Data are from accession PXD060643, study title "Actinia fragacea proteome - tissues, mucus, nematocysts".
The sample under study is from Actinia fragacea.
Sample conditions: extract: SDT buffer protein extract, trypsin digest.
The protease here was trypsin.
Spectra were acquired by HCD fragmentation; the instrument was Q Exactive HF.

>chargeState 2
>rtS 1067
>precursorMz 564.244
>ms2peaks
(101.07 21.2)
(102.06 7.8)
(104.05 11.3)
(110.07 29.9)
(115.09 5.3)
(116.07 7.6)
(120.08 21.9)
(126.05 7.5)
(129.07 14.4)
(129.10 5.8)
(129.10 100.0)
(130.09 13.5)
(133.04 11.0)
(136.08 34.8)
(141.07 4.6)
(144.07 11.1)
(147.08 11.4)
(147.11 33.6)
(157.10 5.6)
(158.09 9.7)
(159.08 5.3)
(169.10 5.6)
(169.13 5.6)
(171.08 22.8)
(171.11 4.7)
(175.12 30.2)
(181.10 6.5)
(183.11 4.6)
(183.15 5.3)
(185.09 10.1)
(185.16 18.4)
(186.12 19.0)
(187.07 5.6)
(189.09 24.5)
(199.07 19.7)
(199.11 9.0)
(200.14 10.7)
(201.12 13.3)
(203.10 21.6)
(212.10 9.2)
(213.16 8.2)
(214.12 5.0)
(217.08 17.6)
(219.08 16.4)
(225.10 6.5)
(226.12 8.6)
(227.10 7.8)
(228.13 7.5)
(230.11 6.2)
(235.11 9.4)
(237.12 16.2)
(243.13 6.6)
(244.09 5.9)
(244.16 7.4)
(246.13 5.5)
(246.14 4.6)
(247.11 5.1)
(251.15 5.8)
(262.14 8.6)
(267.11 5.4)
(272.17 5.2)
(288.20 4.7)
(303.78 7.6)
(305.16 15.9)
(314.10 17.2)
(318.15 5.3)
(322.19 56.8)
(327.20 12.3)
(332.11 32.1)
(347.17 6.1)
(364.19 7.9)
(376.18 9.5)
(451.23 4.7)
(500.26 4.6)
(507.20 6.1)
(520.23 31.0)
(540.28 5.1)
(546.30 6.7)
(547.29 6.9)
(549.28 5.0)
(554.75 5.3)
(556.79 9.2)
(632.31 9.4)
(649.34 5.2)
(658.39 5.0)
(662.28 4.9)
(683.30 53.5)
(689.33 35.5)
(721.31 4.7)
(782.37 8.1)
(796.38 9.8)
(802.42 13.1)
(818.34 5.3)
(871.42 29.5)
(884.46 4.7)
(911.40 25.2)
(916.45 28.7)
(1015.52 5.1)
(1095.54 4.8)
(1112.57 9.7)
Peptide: DTDIYGSGGDK
Certainty: 0.99
Next best: nothing close
Modifications: none
Chemical formula: C46H70N12O21
Explained intensity: 33%
Cleavages seen: 7 of 10
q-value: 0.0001
Source protein: Splicing factor 3B subunit 1 (LOC116293217, A0A6P8HJB8)
Precursor neutral mass: 1126.473 Da
Order not shown by the fragments: D1-T2, G6-S7
Matched peaks: y1 (147.11); y2 (262.14); y4 (376.18); y6 (520.23); y7 (683.30); y8 (796.38); y9 (911.40); b2 (217.08); b3 (332.11); y1-H2O (129.10); y1-NH3 (130.09); b2-H2O (199.07); b3-H2O (314.10); a2 (189.09); imm(Y) (136.08)